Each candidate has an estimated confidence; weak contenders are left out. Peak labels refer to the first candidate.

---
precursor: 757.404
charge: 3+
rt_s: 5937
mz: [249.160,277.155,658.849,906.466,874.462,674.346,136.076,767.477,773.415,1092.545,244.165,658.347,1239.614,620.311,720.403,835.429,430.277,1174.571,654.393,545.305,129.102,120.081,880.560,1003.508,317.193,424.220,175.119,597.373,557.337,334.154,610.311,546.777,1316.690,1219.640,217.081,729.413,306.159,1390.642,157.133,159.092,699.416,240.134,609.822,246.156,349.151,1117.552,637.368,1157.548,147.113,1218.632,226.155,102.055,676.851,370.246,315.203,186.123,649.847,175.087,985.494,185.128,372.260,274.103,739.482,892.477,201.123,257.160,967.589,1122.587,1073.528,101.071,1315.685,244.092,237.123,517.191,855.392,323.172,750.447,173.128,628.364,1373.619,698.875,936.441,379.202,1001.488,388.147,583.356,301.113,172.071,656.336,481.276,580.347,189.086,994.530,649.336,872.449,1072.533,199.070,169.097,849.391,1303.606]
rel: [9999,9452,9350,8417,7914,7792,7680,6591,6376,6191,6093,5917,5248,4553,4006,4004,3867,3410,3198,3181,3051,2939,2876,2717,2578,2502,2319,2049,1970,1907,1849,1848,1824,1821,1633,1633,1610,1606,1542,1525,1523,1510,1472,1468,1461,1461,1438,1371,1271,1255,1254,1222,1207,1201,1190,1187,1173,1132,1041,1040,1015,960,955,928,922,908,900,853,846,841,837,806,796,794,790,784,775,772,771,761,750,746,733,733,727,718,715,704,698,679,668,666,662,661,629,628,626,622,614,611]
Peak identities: 102.055 is imm. E, 157.133 is a2, 175.119 is y1, 185.128 is b2, 246.156 is y2, 274.103 is int(SEG), 301.113 is int(EGN), 317.193 is y3, 370.246 is int(IAK[+57.0215]), 388.147 is int(SEGN), 430.277 is y4, 481.276 is b5-NH3, 545.305 is y5, 580.347 is b6-NH3, 597.373 is b6, 637.368 is b7-NH3, 654.393 is b7, 656.336 is y6-H2O, 674.346 is y6, 698.875 is b14²⁺, 739.482 is a8, 750.447 is b8-NH3, 767.477 is b8, 773.415 is y7, 874.462 is y8, 880.560 is b9, 906.466 is y18-H2O²⁺, 967.589 is b10, 985.494 is y9-H2O, 1003.508 is y9, 1117.552 is y10, 1157.548 is y11-NH3, 1174.571 is y11, 1303.606 is y12, 1373.619 is y13-NH3, 1390.642 is y13
Rank 1: AIAK[+57.0215]GVGIISEGNETVEDIAAR (0.55) or [+57.0215]-AIAKGVGIISEGNETVEDIAAR (0.20) or something unlisted (0.25)
The site of the modification is ambiguous.
Measured neutral mass: 2269.190 Da

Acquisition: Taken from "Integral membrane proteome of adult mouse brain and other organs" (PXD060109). Origin (species): Mus musculus. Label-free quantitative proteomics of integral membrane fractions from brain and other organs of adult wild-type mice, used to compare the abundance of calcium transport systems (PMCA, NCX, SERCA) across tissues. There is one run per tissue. Sample conditions: genotype: wild type; material: kidney; extract: integral membrane fraction (carbonate-extracted); time: adult. Protease: trypsin.